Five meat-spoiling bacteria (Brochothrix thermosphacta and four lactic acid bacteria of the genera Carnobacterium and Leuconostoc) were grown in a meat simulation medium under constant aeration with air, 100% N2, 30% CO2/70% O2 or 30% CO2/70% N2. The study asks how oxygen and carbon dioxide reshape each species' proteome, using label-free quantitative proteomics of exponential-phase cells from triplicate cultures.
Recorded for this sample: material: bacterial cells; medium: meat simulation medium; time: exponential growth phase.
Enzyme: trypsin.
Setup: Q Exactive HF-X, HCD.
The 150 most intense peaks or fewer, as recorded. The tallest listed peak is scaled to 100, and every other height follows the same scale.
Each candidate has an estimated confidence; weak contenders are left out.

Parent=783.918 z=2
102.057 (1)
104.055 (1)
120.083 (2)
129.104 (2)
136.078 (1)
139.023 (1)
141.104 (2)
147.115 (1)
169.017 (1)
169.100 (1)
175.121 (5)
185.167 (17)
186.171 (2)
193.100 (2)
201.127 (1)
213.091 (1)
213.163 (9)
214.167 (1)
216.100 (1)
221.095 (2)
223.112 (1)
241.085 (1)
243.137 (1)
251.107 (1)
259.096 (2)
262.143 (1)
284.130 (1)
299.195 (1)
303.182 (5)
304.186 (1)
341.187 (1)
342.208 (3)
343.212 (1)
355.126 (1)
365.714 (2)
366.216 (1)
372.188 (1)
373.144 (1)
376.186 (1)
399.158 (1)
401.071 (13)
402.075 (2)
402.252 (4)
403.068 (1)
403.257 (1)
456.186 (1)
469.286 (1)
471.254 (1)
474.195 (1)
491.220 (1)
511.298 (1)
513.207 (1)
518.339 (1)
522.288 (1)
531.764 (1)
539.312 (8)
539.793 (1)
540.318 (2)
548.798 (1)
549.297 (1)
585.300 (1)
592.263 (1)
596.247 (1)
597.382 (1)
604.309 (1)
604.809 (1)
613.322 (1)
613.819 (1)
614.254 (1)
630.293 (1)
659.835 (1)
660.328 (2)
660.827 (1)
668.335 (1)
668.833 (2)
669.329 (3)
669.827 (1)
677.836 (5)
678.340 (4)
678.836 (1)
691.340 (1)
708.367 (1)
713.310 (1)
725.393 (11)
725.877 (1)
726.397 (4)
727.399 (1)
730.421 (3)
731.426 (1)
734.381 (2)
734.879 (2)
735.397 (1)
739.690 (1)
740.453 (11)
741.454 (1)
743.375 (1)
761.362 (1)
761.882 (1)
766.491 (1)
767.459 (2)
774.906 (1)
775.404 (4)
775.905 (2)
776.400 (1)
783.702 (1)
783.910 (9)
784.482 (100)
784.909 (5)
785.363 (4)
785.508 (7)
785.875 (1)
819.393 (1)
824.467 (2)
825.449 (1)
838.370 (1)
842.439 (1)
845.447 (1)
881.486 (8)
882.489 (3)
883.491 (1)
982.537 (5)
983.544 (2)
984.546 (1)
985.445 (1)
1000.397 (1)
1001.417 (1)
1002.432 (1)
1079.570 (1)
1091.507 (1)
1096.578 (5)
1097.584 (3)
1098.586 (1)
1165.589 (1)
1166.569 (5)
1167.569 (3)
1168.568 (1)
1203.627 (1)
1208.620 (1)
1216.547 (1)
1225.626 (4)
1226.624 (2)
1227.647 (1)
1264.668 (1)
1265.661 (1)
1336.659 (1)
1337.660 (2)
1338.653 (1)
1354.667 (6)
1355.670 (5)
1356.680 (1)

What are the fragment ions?
a2: 185.167
y5: 725.393
b2: 213.163
y7: 881.486
y4: 539.312
y11: 1354.667
y1: 175.121
y9: 1096.578
y8: 982.537
y11²⁺: 677.836
y2: 303.182
y11+i: 1355.670
y3: 402.252
y11²⁺+i: 678.340
y5+i: 726.397
p-NH3²⁺: 775.404
y10: 1225.626
y11-H2O²⁺+i: 669.329
y7+i: 882.489
b3: 342.208
y9+i: 1097.584
y10+i: 1226.624
y12²⁺+i: 734.879
y11-H2O²⁺: 668.833
y12²⁺: 734.381
p-NH3²⁺+i: 775.905
y8+i: 983.544
y6: 824.467
y4+i: 540.318
int. EE: 259.096
a2+i: 186.171
p-H2O²⁺: 774.906
y11+2i: 1356.680
y10²⁺: 613.322
y10²⁺+i: 613.819
immonium E: 102.057
y9²⁺: 548.798
b4: 471.254
y11-H2O²⁺+2i: 669.827
int. NT: 216.100
b10: 1165.589
int. IE: 243.137
y9²⁺+i: 549.297
int. EE-H2O: 241.085
y10-H2O²⁺+i: 604.809
y11²⁺+2i: 678.836
y3+i: 403.257
y10-H2O²⁺: 604.309
b2+i: 214.167
y2+i: 304.186
b5: 585.300
y11-H2O: 1336.659
y5+2i: 727.399
y7+2i: 883.491
y8+2i: 984.546
b6-H2O: 668.335
y9+2i: 1098.586
y5-NH3: 708.367
y9-H2O²⁺: 539.793
b8: 842.439
y4-NH3: 522.288
b3+i: 343.212

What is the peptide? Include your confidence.
VIEENTGVWHVQR 99%

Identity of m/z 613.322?
Peak m/z 613.322 -> y10²⁺: the last 10 residues (ENTGVWHVQR), charge 2+.

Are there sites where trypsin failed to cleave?
There are none.

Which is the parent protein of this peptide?
GNAT family acetyltransferase YjcF (C122C_1023, A0ABM9V4I0, Leuconostoc gasicomitatum), residues 64 to 76 (other genes whose proteins hold it: 1).